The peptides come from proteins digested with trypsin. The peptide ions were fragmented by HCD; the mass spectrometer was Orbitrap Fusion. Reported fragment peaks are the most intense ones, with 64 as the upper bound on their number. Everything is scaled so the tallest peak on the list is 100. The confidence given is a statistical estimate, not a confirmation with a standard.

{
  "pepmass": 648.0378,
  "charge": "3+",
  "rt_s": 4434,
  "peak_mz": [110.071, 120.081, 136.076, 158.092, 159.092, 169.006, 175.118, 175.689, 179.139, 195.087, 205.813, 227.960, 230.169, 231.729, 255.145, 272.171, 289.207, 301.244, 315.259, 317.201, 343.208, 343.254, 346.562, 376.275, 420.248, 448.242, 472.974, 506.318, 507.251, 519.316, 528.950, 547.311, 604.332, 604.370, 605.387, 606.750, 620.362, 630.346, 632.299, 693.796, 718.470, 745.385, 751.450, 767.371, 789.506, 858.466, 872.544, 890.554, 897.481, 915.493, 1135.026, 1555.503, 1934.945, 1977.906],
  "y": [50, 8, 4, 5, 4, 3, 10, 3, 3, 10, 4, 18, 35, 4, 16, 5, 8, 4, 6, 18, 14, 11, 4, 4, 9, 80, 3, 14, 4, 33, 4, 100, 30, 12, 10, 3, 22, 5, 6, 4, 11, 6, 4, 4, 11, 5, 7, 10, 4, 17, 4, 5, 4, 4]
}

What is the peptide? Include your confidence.
(tmt)-IYVLATHGLLSSDAPR
Estimated confidence: confident
Other contenders: none

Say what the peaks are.
110.071 = Imm-H | 136.076 = Imm-Y | 158.092 = y1-NH3 | 175.118 = y1 | 230.169 = whole tag | 255.145 = y2-NH3 | 272.171 = y2 | 315.259 = a1 | 343.208 = y3 | 343.254 = b1 | 506.318 = b2 | 605.387 = b3 | 632.299 = y6 | 718.470 = b4 | 745.385 = y7 | 789.506 = b5 | 858.466 = y8 | 872.544 = b6-H2O | 890.554 = b6 | 897.481 = y9-H2O | 915.493 = y9

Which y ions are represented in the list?
y1, y2, y3, y6, y7, y8 and y9.

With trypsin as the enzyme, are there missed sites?
No.

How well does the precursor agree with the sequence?
The expected m/z is 648.0368, making the error +1.5 ppm.